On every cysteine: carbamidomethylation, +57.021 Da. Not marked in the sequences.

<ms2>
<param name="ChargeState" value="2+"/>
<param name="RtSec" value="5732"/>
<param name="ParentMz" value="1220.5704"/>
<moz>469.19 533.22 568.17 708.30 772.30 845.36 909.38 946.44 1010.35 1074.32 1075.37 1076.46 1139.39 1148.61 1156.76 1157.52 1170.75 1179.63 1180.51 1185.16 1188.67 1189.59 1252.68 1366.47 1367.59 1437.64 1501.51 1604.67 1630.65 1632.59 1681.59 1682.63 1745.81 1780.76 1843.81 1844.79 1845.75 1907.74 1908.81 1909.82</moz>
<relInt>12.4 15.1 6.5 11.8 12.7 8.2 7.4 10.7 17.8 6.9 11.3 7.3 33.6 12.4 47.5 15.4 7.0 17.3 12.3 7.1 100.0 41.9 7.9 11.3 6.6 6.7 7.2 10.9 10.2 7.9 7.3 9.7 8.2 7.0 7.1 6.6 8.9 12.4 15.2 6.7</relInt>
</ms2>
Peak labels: y(20)++ = 1139.39 | b(9) = 1010.35 | b(17) M+1 = 1908.81 | y(4) = 533.22 | b(17) = 1907.74 | a(4) = 469.19 | b(12) = 1366.47 | b(14) = 1604.67 | y(14) = 1630.65 | y(15) = 1745.81 | y(13) = 1501.51 | a(16) = 1780.76 | y(9) = 1074.32 | b(12) M+1 = 1367.59 | a(5) = 568.17
Best hit: YGLYVVDEANIETHGM[Oxidation]VPM[Oxidation]NR
Certainty: 99%
Explained intensity: 31% | Backbone bonds with an ion: 8 of 20 | Protein match: Beta-galactosidase (lacZ, P00722) | Residues: 406-426 | Species: Escherichia coli | Precursor neutral mass: 2439.126 Da | Stretches of unproven order: G2-V6, N10-E12, T13-H14, G15-V17, P18-R21

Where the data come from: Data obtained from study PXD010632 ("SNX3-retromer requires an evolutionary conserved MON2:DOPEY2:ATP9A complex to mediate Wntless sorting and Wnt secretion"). Source species: Homo sapiens. Conditions of this sample: strain: RPE-1; material: cell lysate; extract: GFP nanotrap immunoprecipitation; silac channels: GFP (light), GFP-SNX3 (medium), GFP-SNX12 (heavy). Digestion was done with trypsin. The instrument was LTQ Orbitrap Velos, and the fragmentation method was CID. Fragment m/z values are accurate only to about 0.5.